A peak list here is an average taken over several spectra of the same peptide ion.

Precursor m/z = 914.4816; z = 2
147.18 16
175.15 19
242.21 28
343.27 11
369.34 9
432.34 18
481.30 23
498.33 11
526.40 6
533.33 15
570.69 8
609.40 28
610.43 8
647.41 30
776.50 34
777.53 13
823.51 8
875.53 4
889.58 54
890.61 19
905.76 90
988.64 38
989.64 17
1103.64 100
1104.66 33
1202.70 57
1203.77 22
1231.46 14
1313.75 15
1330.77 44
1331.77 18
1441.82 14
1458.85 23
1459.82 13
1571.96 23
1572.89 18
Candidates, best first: {"QQLQQVDVLENTGISR": "99%"}
Calculated monoisotopic mass: 1826.9486 Da
Share of listed intensity explained: 89%
Residues the ladder does not order: G13-S15
Ion assignments: 175.15 y1, 432.34 y4, 533.33 y5, 647.41 y6, 776.50 y7, 889.58 y8, 988.64 y9, 1103.64 y10, 1202.70 y11, 1330.77 y12, 1458.85 y13, 1571.96 y14, 498.33 b4, 1313.75 y12-NH3, 1441.82 y13-NH3, 481.30 b4-NH3, 609.40 b5-NH3, 823.51 b7-NH3, 905.76 precursor-H2O²⁺, 610.43 b5-NH3 13C, 777.53 y7 13C, 890.61 y8 13C, 989.64 y9 13C, 1104.66 y10 13C, 1203.77 y11 13C, 1331.77 y12 13C, 1459.82 y13 13C, 1572.89 y14 13C

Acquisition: Organism of origin: Zea mays. MS/MS fragmentation: HCD. Fragment tolerance: 0.5 m/z.